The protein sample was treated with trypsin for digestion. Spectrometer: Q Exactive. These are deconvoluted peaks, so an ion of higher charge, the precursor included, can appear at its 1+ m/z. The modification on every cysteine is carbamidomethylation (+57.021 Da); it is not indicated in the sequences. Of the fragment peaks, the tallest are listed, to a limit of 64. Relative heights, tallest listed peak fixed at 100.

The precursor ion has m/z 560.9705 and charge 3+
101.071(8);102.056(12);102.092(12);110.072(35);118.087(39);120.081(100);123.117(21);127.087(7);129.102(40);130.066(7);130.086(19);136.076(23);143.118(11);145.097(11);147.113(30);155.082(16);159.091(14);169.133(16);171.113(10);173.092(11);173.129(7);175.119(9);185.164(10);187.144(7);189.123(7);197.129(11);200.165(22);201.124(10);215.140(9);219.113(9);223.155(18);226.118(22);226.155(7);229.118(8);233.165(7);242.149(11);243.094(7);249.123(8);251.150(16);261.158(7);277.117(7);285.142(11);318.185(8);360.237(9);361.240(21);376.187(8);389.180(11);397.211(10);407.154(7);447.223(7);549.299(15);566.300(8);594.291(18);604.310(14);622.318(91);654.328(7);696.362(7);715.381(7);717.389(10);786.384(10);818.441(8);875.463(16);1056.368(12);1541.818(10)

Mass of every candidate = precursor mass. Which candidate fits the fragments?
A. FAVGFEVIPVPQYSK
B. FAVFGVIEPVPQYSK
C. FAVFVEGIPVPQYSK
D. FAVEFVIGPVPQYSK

Choose D, FAVEFVIGPVPQYSK. A count of matched b and y ions gives 6 for A, 6 for B, 6 for C and 9 for D.

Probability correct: 0.99
Fragment ions:
101.071 Imm-Q
102.056 Imm-E
120.081 Imm-F
129.102 y1-H2O
130.086 y1-NH3
136.076 Imm-Y
147.113 y1
219.113 b2
318.185 b3
376.187 internal VEF
389.180 internal PQY
397.211 y3
447.223 b4
566.300 a5
594.291 b5
604.310 y5-H2O
622.318 y5
818.441 y7
875.463 y8